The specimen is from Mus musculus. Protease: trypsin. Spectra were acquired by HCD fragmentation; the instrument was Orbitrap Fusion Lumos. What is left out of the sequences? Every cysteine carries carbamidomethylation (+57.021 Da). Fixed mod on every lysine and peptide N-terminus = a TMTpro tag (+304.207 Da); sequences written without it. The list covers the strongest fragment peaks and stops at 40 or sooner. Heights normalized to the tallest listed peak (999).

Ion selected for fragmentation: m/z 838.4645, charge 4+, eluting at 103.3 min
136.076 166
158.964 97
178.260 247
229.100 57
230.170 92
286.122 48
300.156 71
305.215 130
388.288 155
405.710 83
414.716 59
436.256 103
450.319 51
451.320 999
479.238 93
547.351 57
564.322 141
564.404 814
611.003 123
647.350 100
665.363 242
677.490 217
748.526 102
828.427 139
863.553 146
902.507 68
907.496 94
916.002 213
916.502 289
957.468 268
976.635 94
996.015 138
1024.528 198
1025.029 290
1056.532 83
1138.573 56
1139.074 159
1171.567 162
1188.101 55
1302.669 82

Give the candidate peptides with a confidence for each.
MQTYEVDLNKCGPMVLDALIK 99%

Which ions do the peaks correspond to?
imm(Y) 136.076
int(PM) 229.100
int(GPM) 286.122
int(LDA) 300.156
intact tag 305.215
b1 436.256
y1 451.320
int(NK) 547.351
y2 564.404
b3-H2O 647.350
b3 665.363
y3 677.490
y4 748.526
b4 828.427
y5 863.553
b10^2+ 916.002
b10^2+ iso1 916.502
b5 957.468
y6 976.635
b11^2+ 996.015
b12^2+ 1024.528
b12^2+ iso1 1025.029
b6 1056.532
b14^2+ 1138.573
b7 1171.567
b15^2+ 1188.101